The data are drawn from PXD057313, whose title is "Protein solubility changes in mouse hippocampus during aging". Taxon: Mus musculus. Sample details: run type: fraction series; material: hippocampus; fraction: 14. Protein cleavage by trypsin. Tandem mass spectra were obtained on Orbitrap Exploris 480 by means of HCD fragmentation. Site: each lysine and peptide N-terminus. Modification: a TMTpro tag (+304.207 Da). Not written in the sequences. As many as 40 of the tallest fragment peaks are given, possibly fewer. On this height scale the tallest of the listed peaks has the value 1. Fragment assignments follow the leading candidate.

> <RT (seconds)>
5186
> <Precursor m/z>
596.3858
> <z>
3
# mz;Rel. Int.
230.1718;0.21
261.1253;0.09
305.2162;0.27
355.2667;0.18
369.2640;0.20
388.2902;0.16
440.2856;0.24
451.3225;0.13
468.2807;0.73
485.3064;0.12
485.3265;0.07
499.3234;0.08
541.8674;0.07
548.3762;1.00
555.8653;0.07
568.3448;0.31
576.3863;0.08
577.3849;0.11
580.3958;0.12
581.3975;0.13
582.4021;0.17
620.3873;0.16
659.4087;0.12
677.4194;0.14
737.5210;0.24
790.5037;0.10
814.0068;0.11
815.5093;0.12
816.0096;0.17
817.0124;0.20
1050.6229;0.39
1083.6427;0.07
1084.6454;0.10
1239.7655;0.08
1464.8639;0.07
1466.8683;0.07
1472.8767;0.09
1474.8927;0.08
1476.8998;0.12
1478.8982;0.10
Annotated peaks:
int(PY)	261.1253
whole tag	305.2162
b1^2	369.2640
y1	451.3225
y5-18^2	468.2807
b3^2	499.3234
y2	548.3762
b4^2	555.8653
b5^2	620.3873
y3-18	659.4087
y3	677.4194
b1	737.5210
y4	790.5037
y6	1050.6229
b5	1239.7655
Candidate: KPYLEPK
Certainty: very strong
Mods: only the fixed ones | Calculated mass: 1786.1174 Da | Matched intensity: 54% | Backbone bonds with an ion: 5 of 6 | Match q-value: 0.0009 | Neutral mass: 1786.136 Da | Residues the ladder does not order: P2-Y3